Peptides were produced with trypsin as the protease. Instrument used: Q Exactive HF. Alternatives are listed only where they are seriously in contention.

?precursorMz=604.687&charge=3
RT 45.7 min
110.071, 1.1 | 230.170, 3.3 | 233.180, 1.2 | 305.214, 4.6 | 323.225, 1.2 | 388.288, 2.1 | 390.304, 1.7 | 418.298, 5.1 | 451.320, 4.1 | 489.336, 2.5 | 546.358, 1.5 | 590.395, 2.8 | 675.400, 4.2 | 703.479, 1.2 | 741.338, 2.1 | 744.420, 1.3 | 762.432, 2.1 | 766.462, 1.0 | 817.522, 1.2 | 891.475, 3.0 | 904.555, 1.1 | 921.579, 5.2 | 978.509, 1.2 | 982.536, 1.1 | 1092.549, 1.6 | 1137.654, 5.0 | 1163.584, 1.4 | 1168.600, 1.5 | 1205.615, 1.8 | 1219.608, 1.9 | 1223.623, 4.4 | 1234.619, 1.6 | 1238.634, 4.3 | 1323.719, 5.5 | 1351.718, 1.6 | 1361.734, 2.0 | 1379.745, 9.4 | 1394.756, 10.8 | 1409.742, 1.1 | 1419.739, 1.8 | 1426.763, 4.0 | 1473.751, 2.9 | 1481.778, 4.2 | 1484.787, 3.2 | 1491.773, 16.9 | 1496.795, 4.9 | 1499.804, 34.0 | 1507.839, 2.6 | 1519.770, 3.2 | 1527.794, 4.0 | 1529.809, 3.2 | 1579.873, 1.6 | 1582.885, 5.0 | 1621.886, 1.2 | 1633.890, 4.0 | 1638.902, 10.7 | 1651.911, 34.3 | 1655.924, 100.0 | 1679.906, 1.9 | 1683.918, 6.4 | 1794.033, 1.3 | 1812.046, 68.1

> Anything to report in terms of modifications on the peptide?
Yes, record a TMTpro tag on the N-terminus and a TMTpro tag on K11.

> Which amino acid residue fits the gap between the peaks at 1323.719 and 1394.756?
Gap 71.037: alanine (A), residue mass 71.037.

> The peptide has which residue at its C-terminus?
Lysine [K].

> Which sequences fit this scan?
1. (+304.21)-LAGESESNLRK(+304.21) [confident, 99%]

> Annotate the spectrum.
305.21,intact tag
390.30,a(1)+
418.30,b(1)+
451.32,y(1)+
489.34,b(2)+
546.36,b(3)+
590.40,y(2)-NH3+
675.40,b(4)+
703.48,y(3)-NH3+
744.42,b(5)-H2O+
762.43,b(5)+
817.52,y(4)-NH3+
891.48,b(6)+
904.56,y(5)-NH3+
921.58,y(5)+
978.51,b(7)+
1092.55,b(8)+
1137.65,y(7)+
1323.72,y(9)+
1361.73,b(10)+
1394.76,y(10)+
1812.05,precursor+

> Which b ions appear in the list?
b1, b2, b3, b4, b5, b6, b7, b8 and b10.

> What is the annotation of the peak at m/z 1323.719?
Ion y(9)+ is the peak at m/z 1323.719: the last 9 residues (GESESNLRK), charge 1+.